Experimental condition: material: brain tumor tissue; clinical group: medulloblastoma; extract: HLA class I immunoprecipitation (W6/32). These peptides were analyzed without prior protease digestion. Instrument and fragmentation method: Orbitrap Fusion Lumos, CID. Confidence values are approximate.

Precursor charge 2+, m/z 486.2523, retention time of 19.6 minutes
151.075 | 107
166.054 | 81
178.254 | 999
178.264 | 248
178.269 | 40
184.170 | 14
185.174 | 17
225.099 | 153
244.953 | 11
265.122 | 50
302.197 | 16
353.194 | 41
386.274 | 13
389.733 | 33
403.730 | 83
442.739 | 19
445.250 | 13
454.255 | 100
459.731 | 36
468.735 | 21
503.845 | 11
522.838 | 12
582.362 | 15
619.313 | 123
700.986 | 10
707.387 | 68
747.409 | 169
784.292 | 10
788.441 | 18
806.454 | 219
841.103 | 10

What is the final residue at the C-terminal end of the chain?
Methionine, symbol M.

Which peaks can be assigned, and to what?
166.05 = y1, 265.12 = y2, 619.31 = y6, 747.41 = y7, 442.74 = y8^2+, 225.10 = b2, 353.19 = b3, 707.39 = b7, 806.45 = b8, 403.73 = b8^2+, 788.44 = b8-18, 454.26 = p-64^2+

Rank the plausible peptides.
SHKPSGLVM(ox)
Posterior probability: 0.99
Runners-up: -

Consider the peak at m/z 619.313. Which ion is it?
m/z 619.313, ion y6, the last 6 residues (PSGLVM), charge 1+.

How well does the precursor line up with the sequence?
The calculated m/z equals 486.2526; accordingly, the error equals -0.6 ppm.

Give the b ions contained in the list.
b2, b3, b7 and b8.

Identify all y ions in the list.
y1, y2, y6, y7 and y8.